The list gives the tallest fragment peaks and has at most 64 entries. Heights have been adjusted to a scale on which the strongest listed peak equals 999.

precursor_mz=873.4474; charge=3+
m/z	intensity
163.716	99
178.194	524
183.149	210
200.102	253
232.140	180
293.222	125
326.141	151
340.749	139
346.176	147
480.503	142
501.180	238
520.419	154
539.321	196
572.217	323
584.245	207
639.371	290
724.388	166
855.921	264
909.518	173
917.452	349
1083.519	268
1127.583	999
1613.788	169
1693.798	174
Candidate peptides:
1. AQVAPVSALAPGGNSGNPIYDFFLGR, fairly high, 90%
Mods: none
Calculated monoisotopic mass: 2617.3289 Da
Share of listed intensity explained: 51%
Bonds covered: 8 of 25
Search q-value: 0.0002
From protein: Delta(14)-sterol reductase TM7SF2 (TM7SF2, O76062)
Location: 152-177
Species: Homo sapiens
Stretches of unproven order: A1-Q2, V3-A8, L9-A10, G12-N17, P18-I19, Y20-D21, F22-L24, G25-R26
Interpreted peaks:
y9 1127.583
y7 917.452
y5 639.371
y16^2+ 855.921
b2 200.102
int. PVSALA 539.321
y2 232.140
y16-NH3 1693.798
y15 1613.788
b8 724.388

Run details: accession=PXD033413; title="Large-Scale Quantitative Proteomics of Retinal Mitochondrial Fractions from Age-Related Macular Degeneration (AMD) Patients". The sample originates from Homo sapiens. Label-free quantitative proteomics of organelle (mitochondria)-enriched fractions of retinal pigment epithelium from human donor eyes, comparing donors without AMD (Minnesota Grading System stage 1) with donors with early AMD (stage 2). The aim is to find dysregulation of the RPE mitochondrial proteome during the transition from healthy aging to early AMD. Sample conditions: material: retinal pigment epithelium, organelle-enriched fraction; clinical group: no AMD (Minnesota Grading System stage 1). Enzyme: trypsin. Note that the instrument was Orbitrap Fusion Lumos.